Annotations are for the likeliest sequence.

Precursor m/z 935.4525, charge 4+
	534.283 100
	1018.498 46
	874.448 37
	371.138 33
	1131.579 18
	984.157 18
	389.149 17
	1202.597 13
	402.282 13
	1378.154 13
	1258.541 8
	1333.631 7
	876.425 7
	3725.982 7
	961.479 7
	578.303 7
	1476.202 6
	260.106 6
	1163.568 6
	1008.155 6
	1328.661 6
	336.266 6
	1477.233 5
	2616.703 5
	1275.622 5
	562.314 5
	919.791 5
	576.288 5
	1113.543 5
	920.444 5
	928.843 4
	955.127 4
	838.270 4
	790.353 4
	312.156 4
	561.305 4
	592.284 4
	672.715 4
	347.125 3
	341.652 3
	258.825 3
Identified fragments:
y9	1018.498
y7	874.448
b3-H2O	371.138
y10	1131.579
y28+++	984.157
b3	389.149
y3	402.282
y8	961.479
int MQ	260.106
y21++	1113.543
Possible identities:
* EMQVTEAPVTQEAVNGHGALEVDMALGSPEMDVRK (prob. 0.90)
Modifications: none
Molecular formula: C156H256N44O56S3
Monoisotopic mass: 3737.7699 Da
Mass error: +2.9 ppm
Matched intensity: 43%
Protein match: DNA-directed RNA polymerase I subunit RPA34 (POLR1G, O15446)
Residues: 178-212
Organism: Homo sapiens
Neutral mass: 3737.781 Da

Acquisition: The sample derives from Homo sapiens. For digestion, trypsin was used. Frag. method: HCD.